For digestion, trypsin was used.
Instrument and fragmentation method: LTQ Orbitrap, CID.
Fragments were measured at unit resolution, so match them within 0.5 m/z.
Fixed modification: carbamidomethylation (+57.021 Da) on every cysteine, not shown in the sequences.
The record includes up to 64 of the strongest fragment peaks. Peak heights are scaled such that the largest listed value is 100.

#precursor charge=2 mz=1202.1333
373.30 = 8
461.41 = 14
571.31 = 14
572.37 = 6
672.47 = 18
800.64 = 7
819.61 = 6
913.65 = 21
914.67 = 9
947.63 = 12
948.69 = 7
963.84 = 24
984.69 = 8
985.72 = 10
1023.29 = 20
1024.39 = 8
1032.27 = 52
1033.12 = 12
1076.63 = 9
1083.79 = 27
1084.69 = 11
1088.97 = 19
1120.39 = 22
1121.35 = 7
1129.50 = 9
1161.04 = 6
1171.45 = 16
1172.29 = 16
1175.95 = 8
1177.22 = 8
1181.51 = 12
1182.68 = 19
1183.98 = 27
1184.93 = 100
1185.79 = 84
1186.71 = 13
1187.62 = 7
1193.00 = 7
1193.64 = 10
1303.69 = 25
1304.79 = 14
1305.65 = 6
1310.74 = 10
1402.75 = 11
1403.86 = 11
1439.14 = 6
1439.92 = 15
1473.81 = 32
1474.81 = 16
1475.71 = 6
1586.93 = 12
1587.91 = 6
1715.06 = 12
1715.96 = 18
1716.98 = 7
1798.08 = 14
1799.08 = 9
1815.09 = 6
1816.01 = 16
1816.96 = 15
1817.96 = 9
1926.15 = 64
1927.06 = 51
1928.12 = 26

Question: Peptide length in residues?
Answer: Residues: 21.

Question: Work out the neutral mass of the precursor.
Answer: Applying (m/z − 1.00728) × 2 yields 2402.252 Da.

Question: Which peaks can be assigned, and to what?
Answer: 373.30 = y3 +PEK, 571.31 = y5 +PT, 819.61 = y7 +FT, 947.63 = y8 +Q, 1076.63 = y9 +E, 1303.69 = y11 +VQ, 1402.75 = y12 +V, 1473.81 = y13 +A, 1586.93 = y14 +I, 1715.06 = y15 +Q, 1926.15 = y17 +PN, 963.84 = y17^2+, 1032.27 = y18^2+ +H, 1088.97 = y19^2+ +I, 1023.29 = y18-H2O^2+, 461.41 = b4-NH3, 800.64 = b7-NH3, 913.65 = b8-NH3, 984.69 = b9-NH3, 1083.79 = b10-NH3, 1182.68 = b11-NH3, 1310.74 = b12-NH3, 1439.92 = b13-NH3, 1815.09 = b16-H2O, 1816.01 = b16-NH3, 672.47 = y6 or b6-NH3, 1193.00 = parent-H2O^2+, 572.37 = y5 isotope, 914.67 = b8-NH3 isotope, 948.69 = y8 isotope, 1084.69 = b10-NH3 isotope, 1304.79 = y11 isotope, 1403.86 = y12 isotope, 1474.81 = y13 isotope, 1587.91 = y14 isotope, 1816.96 = b16-NH3 isotope, 1927.06 = y17 isotope

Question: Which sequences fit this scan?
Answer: QVIHPNQIAVVQEQFTPTPEK
Estimated confidence: 0.99

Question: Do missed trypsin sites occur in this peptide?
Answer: Missed cleavages: none.